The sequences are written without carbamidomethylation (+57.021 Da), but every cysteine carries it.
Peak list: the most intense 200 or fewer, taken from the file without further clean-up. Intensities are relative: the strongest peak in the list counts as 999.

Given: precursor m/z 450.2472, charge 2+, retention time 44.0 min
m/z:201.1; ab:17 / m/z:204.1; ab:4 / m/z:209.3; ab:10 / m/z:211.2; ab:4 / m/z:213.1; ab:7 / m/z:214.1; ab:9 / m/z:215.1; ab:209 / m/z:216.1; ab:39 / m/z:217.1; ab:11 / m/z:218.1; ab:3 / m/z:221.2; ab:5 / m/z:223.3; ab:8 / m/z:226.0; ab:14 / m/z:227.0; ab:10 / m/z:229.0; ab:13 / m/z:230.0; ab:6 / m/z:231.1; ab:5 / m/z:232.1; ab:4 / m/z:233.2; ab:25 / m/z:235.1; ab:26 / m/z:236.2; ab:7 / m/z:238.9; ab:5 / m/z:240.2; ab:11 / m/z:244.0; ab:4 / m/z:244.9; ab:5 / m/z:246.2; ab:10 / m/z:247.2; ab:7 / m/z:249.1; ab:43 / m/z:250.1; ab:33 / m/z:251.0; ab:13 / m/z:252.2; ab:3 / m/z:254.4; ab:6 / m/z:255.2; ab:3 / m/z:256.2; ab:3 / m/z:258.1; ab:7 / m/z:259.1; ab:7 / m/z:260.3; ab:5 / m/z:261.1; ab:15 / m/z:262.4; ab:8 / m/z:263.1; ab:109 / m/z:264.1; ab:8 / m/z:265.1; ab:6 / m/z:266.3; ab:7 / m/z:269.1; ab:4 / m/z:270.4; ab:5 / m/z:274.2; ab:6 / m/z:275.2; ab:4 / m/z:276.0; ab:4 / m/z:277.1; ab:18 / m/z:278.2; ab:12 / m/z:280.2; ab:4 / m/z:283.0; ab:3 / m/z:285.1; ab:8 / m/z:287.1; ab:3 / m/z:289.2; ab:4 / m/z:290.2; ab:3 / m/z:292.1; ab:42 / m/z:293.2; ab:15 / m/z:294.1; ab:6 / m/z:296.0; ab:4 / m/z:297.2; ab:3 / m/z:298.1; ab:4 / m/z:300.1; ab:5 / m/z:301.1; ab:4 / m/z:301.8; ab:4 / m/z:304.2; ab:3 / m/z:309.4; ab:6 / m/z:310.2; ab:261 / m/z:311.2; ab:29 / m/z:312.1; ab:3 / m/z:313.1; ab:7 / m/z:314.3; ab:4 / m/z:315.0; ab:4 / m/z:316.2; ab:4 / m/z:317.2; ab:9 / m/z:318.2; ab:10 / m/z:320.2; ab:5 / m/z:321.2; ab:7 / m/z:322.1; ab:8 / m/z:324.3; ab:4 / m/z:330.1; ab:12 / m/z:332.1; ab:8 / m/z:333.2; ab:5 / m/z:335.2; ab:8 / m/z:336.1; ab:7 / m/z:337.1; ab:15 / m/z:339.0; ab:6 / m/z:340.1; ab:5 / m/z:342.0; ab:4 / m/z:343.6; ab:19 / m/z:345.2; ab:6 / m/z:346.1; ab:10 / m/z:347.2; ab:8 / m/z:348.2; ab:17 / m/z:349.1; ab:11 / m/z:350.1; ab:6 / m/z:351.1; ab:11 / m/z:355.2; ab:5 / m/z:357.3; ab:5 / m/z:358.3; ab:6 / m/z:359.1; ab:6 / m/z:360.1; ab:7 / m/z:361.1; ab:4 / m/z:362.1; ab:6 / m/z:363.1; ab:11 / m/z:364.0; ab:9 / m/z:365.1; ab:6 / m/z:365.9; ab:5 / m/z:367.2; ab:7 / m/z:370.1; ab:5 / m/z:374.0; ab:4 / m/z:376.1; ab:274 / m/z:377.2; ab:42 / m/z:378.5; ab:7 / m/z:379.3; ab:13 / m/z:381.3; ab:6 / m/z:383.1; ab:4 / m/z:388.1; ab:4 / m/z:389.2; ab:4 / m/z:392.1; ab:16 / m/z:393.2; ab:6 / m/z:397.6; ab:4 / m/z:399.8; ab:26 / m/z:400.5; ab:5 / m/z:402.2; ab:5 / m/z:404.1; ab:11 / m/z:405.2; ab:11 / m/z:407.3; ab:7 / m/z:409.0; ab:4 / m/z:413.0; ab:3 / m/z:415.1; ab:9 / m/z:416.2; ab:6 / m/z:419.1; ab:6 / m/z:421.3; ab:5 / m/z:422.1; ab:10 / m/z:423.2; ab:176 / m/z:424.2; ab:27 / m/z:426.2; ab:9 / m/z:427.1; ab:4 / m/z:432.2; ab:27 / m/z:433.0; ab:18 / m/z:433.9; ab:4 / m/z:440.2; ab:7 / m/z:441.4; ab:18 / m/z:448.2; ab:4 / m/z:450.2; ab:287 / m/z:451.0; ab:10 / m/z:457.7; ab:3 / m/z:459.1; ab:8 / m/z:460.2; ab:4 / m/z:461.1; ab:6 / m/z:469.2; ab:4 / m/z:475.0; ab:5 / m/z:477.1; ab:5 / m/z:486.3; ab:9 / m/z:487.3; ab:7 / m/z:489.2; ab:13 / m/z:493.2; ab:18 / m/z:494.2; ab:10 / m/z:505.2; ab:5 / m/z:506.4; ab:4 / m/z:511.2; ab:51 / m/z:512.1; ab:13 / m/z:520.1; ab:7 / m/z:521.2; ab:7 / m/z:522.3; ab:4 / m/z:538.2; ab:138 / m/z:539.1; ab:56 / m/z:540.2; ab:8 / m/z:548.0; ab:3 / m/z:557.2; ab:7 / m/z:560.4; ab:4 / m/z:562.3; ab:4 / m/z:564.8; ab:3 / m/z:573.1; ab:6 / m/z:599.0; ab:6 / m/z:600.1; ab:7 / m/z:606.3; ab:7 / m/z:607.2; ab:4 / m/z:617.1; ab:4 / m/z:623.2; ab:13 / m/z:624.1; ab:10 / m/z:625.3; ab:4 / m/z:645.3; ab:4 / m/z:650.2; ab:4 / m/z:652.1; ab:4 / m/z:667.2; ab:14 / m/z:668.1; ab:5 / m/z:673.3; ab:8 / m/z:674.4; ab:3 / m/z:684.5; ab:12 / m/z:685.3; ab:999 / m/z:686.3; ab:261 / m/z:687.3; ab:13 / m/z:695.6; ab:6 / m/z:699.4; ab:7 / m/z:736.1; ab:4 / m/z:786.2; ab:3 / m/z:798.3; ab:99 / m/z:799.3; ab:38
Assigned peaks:
ion	m/z
y2 +YK	310.2
y3 +L	423.2
y4 +D	538.2
y5 +F	685.3
y6 +L	798.3
y6(2+)	399.8
b2 +TL	215.1
y2-H2O	292.1
y3 13C	424.2
y4 13C	539.1
y5 13C	686.3
y6 13C	799.3
First choice: TLFDLYK 99%
Modifications: none
Elemental formula: C44H66N8O12
Monoisotopic mass: 898.4800 Da
Mass error: -0.2 ppm
Organism: Bacillus subtilis
Neutral mass: 898.480 Da
Order not shown by the fragments: Y6-K7

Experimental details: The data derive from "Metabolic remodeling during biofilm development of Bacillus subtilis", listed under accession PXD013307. Sample: Bacillus subtilis subsp. subtilis NCIB 3610 = ATCC 6051 = DSM 10. The sample: strain: NCIB 3610; material: pellicle biofilm cells; time: 32 h. Digestion was done with trypsin. Fragmentation method: HCD. Fragment masses are of low resolution, good to about 0.5 m/z.